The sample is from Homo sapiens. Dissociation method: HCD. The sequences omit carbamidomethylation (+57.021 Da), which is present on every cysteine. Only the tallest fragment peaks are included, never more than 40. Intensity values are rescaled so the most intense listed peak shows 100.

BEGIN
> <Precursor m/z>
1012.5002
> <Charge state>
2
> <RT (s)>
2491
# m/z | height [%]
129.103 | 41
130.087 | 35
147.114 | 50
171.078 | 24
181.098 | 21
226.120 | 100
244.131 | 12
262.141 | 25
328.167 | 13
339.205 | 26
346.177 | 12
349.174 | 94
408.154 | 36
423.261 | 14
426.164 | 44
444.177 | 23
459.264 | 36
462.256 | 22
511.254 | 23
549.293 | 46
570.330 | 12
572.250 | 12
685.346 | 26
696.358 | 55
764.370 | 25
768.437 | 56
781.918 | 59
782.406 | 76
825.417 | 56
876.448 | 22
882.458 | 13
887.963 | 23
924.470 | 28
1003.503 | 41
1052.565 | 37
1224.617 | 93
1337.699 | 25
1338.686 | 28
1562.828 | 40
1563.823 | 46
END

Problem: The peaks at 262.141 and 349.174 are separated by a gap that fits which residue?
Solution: Difference 87.033, in line with serine (S) (residue mass 87.032).

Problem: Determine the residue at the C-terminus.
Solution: K, lysine.

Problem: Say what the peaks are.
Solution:
y1	147.114
y2	262.141
y3	349.174
y4	462.256
y5	549.293
y6	696.358
y8	924.470
y9	1052.565
y11	1224.617
y12	1337.699
y14	1562.828
y14^2	781.918
y15^2	825.417
y1-H2O	129.103
y1-NH3	130.087
y2-H2O	244.131
b5-H2O	444.177
precursor-H2O^2	1003.503
int(PQ)	226.120
int(PQI)	339.205
int(PQIGD)	511.254
y14 iso1	1563.823

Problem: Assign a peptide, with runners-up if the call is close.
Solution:
1. EGSTSPQIGDKVEFSISDK (very strong)

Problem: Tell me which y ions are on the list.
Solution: y1, y2, y3, y4, y5, y6, y8, y9, y11, y12, y14 and y15.

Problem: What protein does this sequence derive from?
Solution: Cold shock domain-containing protein E1 (CSDE1, O75534), residues 478 to 496.

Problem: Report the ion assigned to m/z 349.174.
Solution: Peak m/z 349.174 -> y3: the last 3 residues (SDK), charge 1+.

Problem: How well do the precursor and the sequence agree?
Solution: theoretical_mz=1012.4946; error=+5.6 ppm.